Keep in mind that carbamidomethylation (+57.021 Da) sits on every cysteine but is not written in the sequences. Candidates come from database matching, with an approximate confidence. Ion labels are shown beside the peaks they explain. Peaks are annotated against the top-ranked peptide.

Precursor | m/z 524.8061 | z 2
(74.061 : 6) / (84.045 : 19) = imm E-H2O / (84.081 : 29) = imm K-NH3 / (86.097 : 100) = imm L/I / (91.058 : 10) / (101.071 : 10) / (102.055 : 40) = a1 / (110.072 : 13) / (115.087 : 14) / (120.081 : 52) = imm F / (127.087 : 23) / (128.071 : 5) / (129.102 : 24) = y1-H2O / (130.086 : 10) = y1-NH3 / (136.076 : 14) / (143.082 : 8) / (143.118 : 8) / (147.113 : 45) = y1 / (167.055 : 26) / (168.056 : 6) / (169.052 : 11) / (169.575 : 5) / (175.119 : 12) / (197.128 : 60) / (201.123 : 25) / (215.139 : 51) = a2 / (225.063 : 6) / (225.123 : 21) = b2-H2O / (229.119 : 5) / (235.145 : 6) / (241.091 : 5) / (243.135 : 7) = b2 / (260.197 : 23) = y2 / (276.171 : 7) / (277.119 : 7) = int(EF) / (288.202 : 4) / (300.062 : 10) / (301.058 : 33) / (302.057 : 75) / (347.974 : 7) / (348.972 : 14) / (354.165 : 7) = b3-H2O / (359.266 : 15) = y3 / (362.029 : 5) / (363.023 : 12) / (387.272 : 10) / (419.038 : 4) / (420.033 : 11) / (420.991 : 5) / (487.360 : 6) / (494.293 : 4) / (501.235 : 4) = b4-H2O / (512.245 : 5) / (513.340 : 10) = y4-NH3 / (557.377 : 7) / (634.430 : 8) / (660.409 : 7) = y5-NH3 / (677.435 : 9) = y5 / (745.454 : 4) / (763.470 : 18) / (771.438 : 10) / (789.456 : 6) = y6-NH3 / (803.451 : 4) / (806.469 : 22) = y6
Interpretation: ELEFK[Carbamyl]VIK (prob. 90%)
Modified residues: carbamylation on K5 | Monoisotopic mass: 1047.5964 Da | Share of listed intensity explained: 48% | Bonds covered: 5 of 7 | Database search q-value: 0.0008 | From protein: Small ribosomal subunit protein bS1 (rpsA, Q9HZ71) | Location: 151-158 | Organism: Pseudomonas aeruginosa | Measured neutral mass: 1047.598 Da | Order taken from the database: E1-L2, F4-K5

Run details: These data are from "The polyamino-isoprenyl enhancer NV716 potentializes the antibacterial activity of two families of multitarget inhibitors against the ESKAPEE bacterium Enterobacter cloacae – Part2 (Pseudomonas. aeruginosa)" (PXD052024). Sample source (organism): Pseudomonas aeruginosa BWHPSA046. The digesting enzyme was trypsin. The mass spectrometer used for acquisition was Q Exactive Plus. Fragment m/z values are singly charged equivalents where a charge could be assigned, and as recorded otherwise.